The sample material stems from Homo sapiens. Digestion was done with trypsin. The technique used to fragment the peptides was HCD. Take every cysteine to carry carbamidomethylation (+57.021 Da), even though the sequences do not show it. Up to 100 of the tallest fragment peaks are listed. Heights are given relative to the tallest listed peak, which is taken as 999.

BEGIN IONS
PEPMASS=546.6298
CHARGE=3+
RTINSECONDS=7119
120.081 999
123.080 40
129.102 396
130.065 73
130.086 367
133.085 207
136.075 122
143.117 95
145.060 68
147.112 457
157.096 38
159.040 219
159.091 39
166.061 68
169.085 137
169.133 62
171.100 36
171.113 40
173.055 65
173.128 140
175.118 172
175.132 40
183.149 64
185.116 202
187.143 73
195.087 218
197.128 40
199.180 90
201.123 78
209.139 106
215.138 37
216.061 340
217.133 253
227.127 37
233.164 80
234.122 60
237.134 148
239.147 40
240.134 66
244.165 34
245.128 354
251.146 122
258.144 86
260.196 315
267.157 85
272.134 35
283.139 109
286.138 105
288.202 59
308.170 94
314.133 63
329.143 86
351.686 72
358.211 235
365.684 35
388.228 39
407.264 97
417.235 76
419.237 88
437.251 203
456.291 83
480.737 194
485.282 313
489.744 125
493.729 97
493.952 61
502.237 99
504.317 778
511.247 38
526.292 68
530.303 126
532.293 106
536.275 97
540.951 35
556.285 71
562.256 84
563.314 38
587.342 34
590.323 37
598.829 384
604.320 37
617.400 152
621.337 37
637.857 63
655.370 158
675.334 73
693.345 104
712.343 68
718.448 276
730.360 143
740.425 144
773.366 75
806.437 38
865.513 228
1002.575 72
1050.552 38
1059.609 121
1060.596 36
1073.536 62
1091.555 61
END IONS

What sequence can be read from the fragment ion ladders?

The neutral mass calculated from the precursor m/z 546.6298 and charge 3+ is 1636.868 Da.

The y series is read from the C-terminus and starts from water plus a proton (19.018):
y1 147.112: +128.094 = K
y2 260.196: +113.084 = L/I
y3 407.264: +147.068 = F
y4 504.317: +97.053 = P
y5 617.400: +113.083 = L/I
y6 718.448: +101.048 = T
y7 865.513: +147.065 = F
y8 1002.575: +137.062 = H
Delta (MH+ - last y): 635.30 = an unresolved gap

Beginning at a proton (1.007), read the b ions from the N-terminus:
b1 159.040: +158.033 = N(+0.98) with the terminal +43.01
b2 216.061: +57.021 = G
b3 329.143: +113.082 = L/I
b ion 773.366: +444.223 = an unresolved gap

From b 329.143, y 1002.575 and the neutral mass: 307.16 = an unresolved gap

These singly charged ions give only part of the sequence: (+43.01)-N(+0.98)GL<307.16>HFTLPFLK. Each L may be isoleucine.

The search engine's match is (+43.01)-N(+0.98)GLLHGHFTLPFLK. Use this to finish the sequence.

307.16 = LHG (calculated 307.164)
The peptide's calculated mass is 1636.873 Da.

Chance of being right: 0.99
Assigned peaks:
147.112	y1
260.196	y2
407.264	y3
504.317	y4
617.400	y5
718.448	y6
865.513	y7
1002.575	y8
530.303	y9++
598.829	y10++
655.370	y11++
437.251	y11+++
740.425	y13++
493.952	y13+++
159.040	b1
216.061	b2
329.143	b3
773.366	b7
511.247	b9++
129.102	y1-H2O
130.086	y1-NH3
590.323	y10-NH3++
562.256	b5-NH3
502.237	b9-H2O++
540.951	precursor-NH3+++
143.117	GL-CO internal
171.113	GL internal
187.143	TL-CO internal
195.087	HG internal
197.128	TL-H2O internal
215.138	TL internal
217.133	PF-CO internal
245.128	PF internal
308.170	LHG internal
358.211	LPF internal
120.081	imm. F